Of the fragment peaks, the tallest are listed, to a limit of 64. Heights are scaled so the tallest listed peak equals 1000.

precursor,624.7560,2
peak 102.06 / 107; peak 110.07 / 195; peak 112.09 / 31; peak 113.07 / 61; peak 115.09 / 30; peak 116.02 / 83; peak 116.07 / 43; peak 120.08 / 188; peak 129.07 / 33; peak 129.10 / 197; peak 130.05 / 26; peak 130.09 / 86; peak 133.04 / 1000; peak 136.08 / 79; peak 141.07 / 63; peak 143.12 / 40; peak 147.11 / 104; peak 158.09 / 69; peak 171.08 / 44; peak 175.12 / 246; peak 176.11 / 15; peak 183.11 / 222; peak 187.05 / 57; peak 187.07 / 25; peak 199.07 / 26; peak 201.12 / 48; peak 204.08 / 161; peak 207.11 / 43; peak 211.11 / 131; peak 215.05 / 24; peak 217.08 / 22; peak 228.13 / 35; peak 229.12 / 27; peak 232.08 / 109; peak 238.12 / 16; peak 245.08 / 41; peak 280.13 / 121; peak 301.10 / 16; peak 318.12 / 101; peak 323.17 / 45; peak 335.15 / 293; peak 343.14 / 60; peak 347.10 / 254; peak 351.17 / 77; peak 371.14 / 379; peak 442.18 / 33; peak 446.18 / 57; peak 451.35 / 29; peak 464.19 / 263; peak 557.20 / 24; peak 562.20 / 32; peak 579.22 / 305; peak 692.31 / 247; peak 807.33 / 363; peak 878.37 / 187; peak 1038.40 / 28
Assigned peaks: y1 +R (175.12), y2 +C(+57.02) (335.15), y3 +E (464.19), y4 +D (579.22), y5 +I (692.31), y6 +D (807.33), y7 +A (878.37), y8 +C(+57.02) (1038.40), b2 +(-17.03)-QV (211.11), b3 +C(+57.02) (371.14), b4 +A (442.18), b5 +D (557.20), y1-NH3 (158.09), y2-NH3 (318.12), y3-H2O (446.18), y4-NH3 (562.20), a2 (183.11), a3 (343.14), AD internal (187.07), DI-CO internal (201.12), C(+57.02)A-CO internal (204.08), DE-CO internal (217.08), DI internal (229.12), C(+57.02)A internal (232.08), DE internal (245.08), C(+57.02)AD internal (347.10), immonium E (102.06), immonium R-NH3 (112.09), immonium C(cam) (133.04)
Proposed peptide: (-17.03)-QVC(+57.02)ADIDEC(+57.02)R
ID confidence: 0.99
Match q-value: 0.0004
Organism: Equus caballus

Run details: The sample was taken from Equus caballus. The sample: material: synovial fluid; extract: native (no depletion). Protease used: trypsin. Instrument | Q Exactive.